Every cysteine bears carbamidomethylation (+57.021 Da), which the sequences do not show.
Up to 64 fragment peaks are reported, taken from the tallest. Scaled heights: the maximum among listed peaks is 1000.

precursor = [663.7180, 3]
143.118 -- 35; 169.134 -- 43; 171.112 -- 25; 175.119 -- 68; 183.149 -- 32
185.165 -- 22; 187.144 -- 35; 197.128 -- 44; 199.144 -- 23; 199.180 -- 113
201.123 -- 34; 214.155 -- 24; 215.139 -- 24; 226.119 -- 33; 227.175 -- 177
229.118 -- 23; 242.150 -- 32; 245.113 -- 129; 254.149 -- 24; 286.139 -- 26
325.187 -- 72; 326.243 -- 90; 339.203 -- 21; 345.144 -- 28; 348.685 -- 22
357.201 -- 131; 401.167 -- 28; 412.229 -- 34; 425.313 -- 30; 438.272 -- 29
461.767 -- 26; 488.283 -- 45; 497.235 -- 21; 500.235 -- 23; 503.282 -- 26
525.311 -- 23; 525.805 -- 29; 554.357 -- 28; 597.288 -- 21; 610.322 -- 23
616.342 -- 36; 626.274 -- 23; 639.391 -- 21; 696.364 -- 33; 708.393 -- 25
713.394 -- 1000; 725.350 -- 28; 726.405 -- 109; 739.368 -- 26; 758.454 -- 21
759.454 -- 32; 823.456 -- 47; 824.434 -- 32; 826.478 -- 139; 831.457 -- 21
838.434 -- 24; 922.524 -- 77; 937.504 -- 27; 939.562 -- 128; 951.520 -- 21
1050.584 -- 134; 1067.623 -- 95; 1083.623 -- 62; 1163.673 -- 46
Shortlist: {"LLVVEGDPVQLLPQLAER": 0.99}
PTMs: none | Intensity explained: 79% | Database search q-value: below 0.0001 | Observed mass: 1988.132 Da | Order not shown by the fragments: G6-D7, L15-E17
Assignments:
internal-PV-28: 169.13
y1: 175.12
internal-PV: 197.13
internal-VV: 199.14
a2: 199.18
internal-VE-28: 201.12
internal-QL-28: 214.16
internal-PQ: 226.12
b2: 227.18
internal-VE: 229.12
internal-QL: 242.15
internal-VEG: 286.14
internal-PVQ: 325.19
b3: 326.24
internal-LPQ: 339.20
y6-17(2+): 348.69
y6(2+): 357.20
internal-VEGD: 401.17
b4: 425.31
internal-PVQL: 438.27
y8-17(2+): 461.77
y4: 488.28
y9-18(2+): 525.31
y9-17(2+): 525.81
b5: 554.36
y5: 616.34
y6-17: 696.36
b7-18: 708.39
y6: 713.39
b7: 726.41
b8: 823.46
y7: 826.48
b9: 922.52
y8: 939.56
b10: 1050.58
y9: 1067.62
b11: 1163.67

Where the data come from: The protein sample was treated with trypsin for digestion. Run on Q Exactive, fragmented with HCD.